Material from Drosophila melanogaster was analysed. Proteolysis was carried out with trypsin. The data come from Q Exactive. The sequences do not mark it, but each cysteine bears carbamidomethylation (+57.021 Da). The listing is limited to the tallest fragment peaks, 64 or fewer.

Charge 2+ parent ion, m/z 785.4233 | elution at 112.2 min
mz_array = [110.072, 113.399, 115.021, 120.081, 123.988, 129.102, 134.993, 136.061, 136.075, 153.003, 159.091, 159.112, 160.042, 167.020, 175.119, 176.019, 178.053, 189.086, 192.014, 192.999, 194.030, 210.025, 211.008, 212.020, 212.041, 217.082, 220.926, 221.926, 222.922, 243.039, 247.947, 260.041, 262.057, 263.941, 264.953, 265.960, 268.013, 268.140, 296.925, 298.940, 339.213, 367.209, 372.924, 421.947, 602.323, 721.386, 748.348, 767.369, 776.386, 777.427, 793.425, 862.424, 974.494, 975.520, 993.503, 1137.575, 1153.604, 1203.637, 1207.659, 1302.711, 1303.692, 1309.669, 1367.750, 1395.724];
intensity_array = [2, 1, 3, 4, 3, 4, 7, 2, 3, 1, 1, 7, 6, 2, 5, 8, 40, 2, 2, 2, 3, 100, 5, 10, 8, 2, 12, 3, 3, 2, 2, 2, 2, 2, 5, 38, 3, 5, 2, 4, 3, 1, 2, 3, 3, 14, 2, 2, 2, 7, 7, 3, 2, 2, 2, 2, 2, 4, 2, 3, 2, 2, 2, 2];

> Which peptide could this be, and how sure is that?
1. (pyro)-QRVPITDNFVIER, near certain, 99%

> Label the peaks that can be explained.
mz,ion
721.386,y12-NH3++
777.427,y6+
793.425,b7+
268.140,b2+
175.119,y1+
120.081,imm F
1203.637,y10+
339.213,a3+
602.323,y10++
1302.711,y11+
1153.604,b10+
776.386,b7-NH3+
993.503,y8+
1395.724,b12+
367.209,b3+